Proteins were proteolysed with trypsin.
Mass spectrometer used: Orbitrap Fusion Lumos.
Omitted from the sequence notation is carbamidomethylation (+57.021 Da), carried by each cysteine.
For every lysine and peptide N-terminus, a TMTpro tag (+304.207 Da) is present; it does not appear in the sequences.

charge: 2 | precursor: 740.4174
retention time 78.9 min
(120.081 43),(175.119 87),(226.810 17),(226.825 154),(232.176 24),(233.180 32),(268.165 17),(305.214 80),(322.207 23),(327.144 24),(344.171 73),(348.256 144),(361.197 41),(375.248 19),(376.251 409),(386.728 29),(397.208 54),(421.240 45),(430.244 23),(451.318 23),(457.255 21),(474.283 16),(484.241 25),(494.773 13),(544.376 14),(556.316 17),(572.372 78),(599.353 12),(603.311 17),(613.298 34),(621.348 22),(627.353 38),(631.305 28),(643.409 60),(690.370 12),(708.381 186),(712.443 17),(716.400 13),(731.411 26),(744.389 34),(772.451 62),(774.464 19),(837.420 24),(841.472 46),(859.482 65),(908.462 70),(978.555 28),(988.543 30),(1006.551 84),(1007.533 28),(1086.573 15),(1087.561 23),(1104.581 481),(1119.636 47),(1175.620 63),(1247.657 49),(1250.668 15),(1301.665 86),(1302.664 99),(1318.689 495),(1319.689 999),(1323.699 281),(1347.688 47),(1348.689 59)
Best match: APVAESFIWR
P(correct): 99%
Calculated monoisotopic mass: 1478.8206 Da | Precursor error: -0.3 ppm | Matched intensity: 46% | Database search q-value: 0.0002 | Measured neutral mass: 1478.820 Da | Residues the ladder does not order: none
Ions assigned: 120.081 is imm. F | 175.119 is y1 | 268.165 is internal-PVA | 305.214 is cleaved tag | 344.171 is y2-NH3 | 348.256 is a1 | 361.197 is y2 | 376.251 is b1 | 397.208 is internal-PVAE | 457.255 is y3-NH3 | 474.283 is y3 | 484.241 is internal-PVAES | 544.376 is a3 | 572.372 is b3 | 621.348 is y4 | 631.305 is internal-PVAESF | 643.409 is b4 | 690.370 is y5-H2O | 708.381 is y5 | 731.411 is precursor-H2O++ | 772.451 is b5 | 837.420 is y6 | 841.472 is b6-H2O | 859.482 is b6 | 908.462 is y7 | 978.555 is a7 | 988.543 is b7-H2O | 1006.551 is b7 | 1007.533 is y8 | 1086.573 is y9-H2O | 1087.561 is y9-NH3 | 1104.581 is y9 | 1119.636 is b8